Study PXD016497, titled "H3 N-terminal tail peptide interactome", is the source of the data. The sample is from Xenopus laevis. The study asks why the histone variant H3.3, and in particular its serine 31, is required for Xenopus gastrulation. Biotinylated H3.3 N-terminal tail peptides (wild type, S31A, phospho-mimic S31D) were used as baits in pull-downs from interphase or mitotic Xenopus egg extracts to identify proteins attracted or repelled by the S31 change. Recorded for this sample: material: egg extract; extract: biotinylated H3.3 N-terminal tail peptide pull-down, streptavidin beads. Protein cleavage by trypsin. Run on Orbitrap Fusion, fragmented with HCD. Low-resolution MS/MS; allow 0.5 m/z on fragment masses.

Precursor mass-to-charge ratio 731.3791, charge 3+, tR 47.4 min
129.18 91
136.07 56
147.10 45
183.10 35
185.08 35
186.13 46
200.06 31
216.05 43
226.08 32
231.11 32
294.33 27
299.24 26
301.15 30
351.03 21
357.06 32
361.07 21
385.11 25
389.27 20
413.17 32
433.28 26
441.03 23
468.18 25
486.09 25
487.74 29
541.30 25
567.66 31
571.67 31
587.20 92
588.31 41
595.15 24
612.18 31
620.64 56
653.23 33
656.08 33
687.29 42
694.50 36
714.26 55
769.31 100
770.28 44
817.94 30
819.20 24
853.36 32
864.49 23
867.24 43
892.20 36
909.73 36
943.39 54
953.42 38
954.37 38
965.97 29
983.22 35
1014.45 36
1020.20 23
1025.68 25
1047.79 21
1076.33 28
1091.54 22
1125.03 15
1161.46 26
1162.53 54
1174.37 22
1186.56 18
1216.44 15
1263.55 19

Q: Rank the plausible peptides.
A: KLDPDSIPSPQANELPSQQK (0.99)

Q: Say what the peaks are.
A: 147.10 -> y1, 587.20 -> y5, 294.33 -> y5²⁺, 943.39 -> y8, 1014.45 -> y9, 571.67 -> y10²⁺, 620.64 -> y11²⁺, 357.06 -> b3, 769.31 -> b7, 953.42 -> b9, 1161.46 -> b11-NH3, 541.30 -> a5, 385.11 -> y3-H2O or b7²⁺, 588.31 -> y5 isotope, 770.28 -> b7 isotope

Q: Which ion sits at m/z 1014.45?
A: The ion y9 accounts for m/z 1014.45: the last 9 residues (ANELPSQQK), charge 1+.